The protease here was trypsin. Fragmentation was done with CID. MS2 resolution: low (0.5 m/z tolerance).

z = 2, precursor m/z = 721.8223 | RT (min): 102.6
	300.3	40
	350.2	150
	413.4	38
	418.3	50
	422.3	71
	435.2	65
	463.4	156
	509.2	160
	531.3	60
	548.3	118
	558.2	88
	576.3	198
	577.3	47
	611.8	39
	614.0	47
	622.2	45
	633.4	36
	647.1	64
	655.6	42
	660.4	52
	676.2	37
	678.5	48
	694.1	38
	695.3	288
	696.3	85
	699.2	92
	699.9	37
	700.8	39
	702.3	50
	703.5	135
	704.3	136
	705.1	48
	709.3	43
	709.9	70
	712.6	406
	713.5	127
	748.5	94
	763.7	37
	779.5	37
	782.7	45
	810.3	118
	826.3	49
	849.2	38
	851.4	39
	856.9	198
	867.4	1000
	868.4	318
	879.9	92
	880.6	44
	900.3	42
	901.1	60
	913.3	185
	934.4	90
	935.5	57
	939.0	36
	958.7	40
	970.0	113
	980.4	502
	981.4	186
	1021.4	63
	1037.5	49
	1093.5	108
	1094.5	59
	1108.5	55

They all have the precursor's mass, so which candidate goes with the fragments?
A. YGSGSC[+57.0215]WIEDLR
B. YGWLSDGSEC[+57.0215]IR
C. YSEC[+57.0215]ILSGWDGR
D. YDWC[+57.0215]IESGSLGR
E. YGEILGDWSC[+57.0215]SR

E fits best. Tally of matched b and y ions: 1 for A, 4 for B, 0 for C, 3 for D and 15 for E.

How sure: very strong
Ion assignments: y3+ = 422.3, y4+ = 509.2, y5+ = 695.3, y6+ = 810.3, y7+ = 867.4, y8+ = 980.4, y9+ = 1093.5, y10++ = 611.8, b3+ = 350.2, b4+ = 463.4, b5+ = 576.3, b6+ = 633.4, b7+ = 748.5, b8+ = 934.4, b9+ = 1021.4, b5-H2O+ = 558.2, a4+ = 435.2, a5+ = 548.3, precursor-H2O++ = 712.6, b5+ M+1 = 577.3, y5+ M+1 = 696.3, y7+ M+1 = 868.4, b8+ M+1 = 935.5, y8+ M+1 = 981.4, y9+ M+1 = 1094.5